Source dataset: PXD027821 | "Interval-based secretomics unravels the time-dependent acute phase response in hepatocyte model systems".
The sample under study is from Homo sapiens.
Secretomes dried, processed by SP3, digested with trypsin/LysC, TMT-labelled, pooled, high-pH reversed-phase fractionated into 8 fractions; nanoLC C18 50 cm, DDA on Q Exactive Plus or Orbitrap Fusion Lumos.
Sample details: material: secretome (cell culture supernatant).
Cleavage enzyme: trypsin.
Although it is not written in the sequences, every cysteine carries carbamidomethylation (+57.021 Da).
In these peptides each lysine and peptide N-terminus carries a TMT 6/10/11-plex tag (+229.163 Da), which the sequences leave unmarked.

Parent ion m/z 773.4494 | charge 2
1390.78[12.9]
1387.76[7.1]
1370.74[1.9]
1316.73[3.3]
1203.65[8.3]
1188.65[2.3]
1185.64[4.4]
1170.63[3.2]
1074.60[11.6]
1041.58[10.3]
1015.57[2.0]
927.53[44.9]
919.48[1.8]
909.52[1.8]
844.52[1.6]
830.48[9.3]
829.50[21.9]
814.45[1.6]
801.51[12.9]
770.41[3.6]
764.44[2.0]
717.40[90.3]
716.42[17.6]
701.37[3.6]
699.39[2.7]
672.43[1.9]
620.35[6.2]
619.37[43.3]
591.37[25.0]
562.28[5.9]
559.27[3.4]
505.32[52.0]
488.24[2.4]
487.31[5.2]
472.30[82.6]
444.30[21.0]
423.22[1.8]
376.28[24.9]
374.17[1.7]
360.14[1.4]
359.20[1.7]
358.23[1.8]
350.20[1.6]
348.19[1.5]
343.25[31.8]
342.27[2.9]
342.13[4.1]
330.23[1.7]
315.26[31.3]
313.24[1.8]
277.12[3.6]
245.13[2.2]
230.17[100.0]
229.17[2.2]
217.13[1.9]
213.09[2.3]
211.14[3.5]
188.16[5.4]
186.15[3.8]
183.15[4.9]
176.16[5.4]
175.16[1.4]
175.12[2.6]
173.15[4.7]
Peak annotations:
183.15 internal PL-CO
211.14 internal PL
213.09 internal PD
217.13 internal FP-CO
230.17 cleaved tag
245.13 internal FP
277.12 internal EF
315.26 a1
342.13 internal PDE
343.25 b1
350.20 y4-H2O 2+
359.20 y4 2+
374.17 internal EFP
376.28 y1
423.22 internal PLPD
444.30 a2
472.30 b2
487.31 y2-H2O
505.32 y2
591.37 a3
619.37 b3
620.35 y3
699.39 y4-H2O
716.42 b4
717.40 y4
764.44 p-H2O 2+
801.51 a5
829.50 b5
830.48 y5
909.52 y6-H2O
927.53 y6
1041.58 b7
1074.60 y7
1170.63 b8
1185.64 y8-H2O
1203.65 y8
Candidate: IEFPLPDEK (secure)
Calculated monoisotopic mass: 1544.8856 Da
Intensity explained: 88%
Backbone bonds with an ion: 8 of 8
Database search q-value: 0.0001
Measured neutral mass: 1544.884 Da
Residues the ladder does not order: none